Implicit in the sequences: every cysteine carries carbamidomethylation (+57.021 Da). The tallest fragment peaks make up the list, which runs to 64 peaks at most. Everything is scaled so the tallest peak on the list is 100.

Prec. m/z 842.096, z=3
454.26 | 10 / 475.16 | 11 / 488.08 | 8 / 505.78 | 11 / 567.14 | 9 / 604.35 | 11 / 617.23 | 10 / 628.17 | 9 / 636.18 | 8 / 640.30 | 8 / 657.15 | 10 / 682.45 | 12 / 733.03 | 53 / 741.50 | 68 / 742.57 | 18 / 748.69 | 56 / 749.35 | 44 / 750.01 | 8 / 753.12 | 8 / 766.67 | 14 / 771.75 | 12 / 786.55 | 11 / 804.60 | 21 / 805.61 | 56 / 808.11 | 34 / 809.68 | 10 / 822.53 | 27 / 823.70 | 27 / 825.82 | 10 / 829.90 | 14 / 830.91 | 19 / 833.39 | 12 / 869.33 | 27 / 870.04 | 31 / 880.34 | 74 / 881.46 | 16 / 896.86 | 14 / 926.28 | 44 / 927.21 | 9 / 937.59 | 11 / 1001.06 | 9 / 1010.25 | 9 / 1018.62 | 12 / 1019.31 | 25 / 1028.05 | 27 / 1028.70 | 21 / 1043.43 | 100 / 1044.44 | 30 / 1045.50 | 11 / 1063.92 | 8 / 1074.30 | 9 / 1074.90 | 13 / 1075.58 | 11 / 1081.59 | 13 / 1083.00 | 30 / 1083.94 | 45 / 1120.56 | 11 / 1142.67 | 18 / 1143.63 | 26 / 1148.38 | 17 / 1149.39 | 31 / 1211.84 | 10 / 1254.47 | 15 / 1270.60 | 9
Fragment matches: y4 475.16, y5 +E 604.35, y7 +FE 880.34, y8 +Y 1043.43, y9 +V 1142.67, y10 +K 1270.60, y12++ +PE 748.69, y13++ +L 805.61, y14++ +K 869.33, y15++ +I 926.28, y16++ +W 1019.31, b4 488.08, b10 1254.47, b12++ +KV 741.50, b5-NH3 657.15, y17++ or b17++ 1083.00, y7 isotope 881.46, y8 isotope 1044.44
Peptide call: NNMQWIKLPEKVYFEENSVR
Match confidence: 99%
Other possibilities: none found
Modified residues: none | Calculated monoisotopic mass: 2523.2580 Da | Bonds covered: 11 of 19 | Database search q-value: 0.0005 | Protein match: Aldehyde-alcohol dehydrogenase (C8U37_1337, A0A2T5I843) | Location: 459-478 | Species: Trichococcus patagoniensis | Observed mass: 2523.266 Da | Order not fixed by the main ion series: N1-Q4, P9-E10, F14-E15, N17-R20

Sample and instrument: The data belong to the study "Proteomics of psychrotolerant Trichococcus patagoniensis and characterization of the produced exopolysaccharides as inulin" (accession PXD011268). Origin (species): Trichococcus patagoniensis. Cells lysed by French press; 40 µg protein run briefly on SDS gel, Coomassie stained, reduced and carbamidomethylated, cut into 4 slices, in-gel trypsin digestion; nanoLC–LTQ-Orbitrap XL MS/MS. The sample: strain: DSM 18806T; material: cells; treatment: growth at 30 °C; extract: French press lysate, in-gel tryptic digest; fraction: gel slice b. Enzymatic digestion was performed using trypsin. The technique used to fragment the peptides was CID. Fragments were measured at unit resolution, so match them within 0.5 m/z.